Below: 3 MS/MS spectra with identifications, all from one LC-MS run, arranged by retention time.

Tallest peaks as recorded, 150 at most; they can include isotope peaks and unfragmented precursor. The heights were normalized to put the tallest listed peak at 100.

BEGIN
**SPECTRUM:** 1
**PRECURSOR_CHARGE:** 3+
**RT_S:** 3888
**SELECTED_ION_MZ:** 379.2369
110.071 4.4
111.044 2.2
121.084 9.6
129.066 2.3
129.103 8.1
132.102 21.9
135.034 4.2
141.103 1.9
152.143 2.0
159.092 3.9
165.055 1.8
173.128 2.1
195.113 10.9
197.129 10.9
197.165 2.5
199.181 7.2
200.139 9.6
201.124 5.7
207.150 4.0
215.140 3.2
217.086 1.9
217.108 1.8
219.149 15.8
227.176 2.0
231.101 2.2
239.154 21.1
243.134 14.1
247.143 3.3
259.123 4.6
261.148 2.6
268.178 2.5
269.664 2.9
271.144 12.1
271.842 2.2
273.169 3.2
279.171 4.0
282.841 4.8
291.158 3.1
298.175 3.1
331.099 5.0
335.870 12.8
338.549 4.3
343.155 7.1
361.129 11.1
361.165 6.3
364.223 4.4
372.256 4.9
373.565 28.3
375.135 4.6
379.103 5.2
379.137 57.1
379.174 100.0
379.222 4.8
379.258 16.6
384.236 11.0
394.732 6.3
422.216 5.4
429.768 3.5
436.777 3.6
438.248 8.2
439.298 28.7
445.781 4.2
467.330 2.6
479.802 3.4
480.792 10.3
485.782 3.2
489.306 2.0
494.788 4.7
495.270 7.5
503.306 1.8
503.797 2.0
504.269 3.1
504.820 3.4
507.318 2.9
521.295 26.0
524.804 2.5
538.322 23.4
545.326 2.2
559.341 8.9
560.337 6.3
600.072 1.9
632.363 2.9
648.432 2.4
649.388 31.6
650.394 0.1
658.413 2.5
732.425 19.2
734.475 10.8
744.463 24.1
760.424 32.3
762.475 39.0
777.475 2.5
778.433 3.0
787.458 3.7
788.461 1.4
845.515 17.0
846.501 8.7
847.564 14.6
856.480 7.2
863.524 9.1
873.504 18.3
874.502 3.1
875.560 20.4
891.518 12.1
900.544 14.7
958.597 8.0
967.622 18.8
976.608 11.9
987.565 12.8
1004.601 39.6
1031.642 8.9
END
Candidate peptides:
#1 NLRHKLLEL: 99%
PTMs: none; Intensity explained: 30%
Ion assignments: 1004.601 -> b8 | 762.475 -> b6 | 649.388 -> b5 | 373.565 -> precursor-NH3+++ | 521.295 -> b4 | 744.463 -> b6-H2O | 132.102 -> y1 | 875.560 -> b7 | 847.564 -> a7 | 243.134 -> y2-H2O | 976.608 -> a8 | 384.236 -> b3 | 734.475 -> a6 | 200.139 -> a2 | 110.071 -> Imm-H | 445.781 -> y7-H2O++ | 429.768 -> b7-NH3++ | 504.269 -> b4-NH3 | 632.363 -> b5-NH3 | 261.148 -> y2 | 650.394 -> b5 iso1

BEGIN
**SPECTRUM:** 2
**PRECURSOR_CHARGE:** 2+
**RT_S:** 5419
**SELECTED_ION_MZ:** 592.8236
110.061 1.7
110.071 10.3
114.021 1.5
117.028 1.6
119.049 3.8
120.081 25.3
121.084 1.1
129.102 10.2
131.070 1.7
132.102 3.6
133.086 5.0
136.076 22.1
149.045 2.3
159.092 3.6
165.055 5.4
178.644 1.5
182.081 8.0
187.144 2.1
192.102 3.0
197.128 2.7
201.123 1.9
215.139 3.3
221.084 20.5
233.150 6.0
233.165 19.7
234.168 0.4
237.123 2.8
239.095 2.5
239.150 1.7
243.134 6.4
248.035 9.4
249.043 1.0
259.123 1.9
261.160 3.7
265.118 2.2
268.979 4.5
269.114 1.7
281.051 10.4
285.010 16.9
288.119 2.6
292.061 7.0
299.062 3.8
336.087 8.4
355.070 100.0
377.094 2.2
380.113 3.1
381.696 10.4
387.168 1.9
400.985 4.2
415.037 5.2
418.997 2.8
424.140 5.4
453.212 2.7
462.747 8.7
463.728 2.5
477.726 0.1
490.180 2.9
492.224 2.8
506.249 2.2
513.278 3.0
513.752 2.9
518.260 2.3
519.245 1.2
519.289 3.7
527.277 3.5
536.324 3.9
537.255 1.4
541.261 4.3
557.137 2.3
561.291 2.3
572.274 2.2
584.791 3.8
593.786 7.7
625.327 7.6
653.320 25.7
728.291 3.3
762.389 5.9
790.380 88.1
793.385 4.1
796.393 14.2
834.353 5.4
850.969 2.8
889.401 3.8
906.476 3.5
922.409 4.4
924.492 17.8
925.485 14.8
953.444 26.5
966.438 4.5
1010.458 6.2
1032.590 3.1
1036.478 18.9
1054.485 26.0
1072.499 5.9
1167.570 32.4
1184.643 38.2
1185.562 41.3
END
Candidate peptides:
#1 FLKFKEMEL: 90%
PTMs: none; Intensity explained: 16%
Ion assignments: 1184.643 -> precursor | 120.081 -> Imm-F | 233.165 -> a2 | 924.492 -> b7 | 796.393 -> y6 | 243.134 -> y2-H2O | 536.324 -> b4 | 519.289 -> y8++ | 261.160 -> b2 | 132.102 -> y1 | 527.277 -> b8++ | 121.084 -> Imm-F iso1 | 234.168 -> a2 iso1

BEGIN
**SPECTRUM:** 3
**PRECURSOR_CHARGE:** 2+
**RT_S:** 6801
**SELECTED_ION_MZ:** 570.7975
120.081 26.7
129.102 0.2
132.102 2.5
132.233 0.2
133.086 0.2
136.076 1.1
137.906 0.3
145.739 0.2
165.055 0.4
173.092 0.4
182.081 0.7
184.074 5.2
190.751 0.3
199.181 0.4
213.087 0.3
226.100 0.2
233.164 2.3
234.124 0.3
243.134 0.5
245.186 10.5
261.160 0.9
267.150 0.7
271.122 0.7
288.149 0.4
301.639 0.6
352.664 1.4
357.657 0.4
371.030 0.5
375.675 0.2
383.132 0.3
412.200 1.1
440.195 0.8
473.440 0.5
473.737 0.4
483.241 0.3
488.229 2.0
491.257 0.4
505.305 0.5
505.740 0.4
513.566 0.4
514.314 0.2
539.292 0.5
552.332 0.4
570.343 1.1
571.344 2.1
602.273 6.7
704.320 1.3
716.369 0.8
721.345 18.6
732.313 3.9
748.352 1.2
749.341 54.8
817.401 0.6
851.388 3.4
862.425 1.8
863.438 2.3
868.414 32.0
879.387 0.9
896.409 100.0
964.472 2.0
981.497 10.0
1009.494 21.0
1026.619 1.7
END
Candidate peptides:
#1 MRAENFFIL: 99%
PTMs: none; Intensity explained: 89%
Ion assignments: 896.409 -> b7 | 749.341 -> b6 | 868.414 -> a7 | 120.081 -> Imm-F | 1009.494 -> b8 | 721.345 -> a6 | 245.186 -> y2 | 981.497 -> a8 | 602.273 -> b5 | 732.313 -> b6-NH3 | 132.102 -> y1 | 233.164 -> int. FI-CO | 488.229 -> b4 | 879.387 -> b7-NH3 | 261.160 -> int. FI | 440.195 -> b7-NH3++ | 271.122 -> b2-NH3 | 301.639 -> b5++ | 288.149 -> b2

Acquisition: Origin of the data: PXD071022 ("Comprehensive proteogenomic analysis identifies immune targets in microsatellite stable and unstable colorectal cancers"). This one is from Homo sapiens. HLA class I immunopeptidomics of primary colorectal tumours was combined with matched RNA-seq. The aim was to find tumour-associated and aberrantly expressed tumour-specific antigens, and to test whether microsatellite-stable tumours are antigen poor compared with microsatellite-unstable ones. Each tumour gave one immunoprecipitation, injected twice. The experiment did not involve protease digestion of the sample. MS used: Orbitrap Ascend.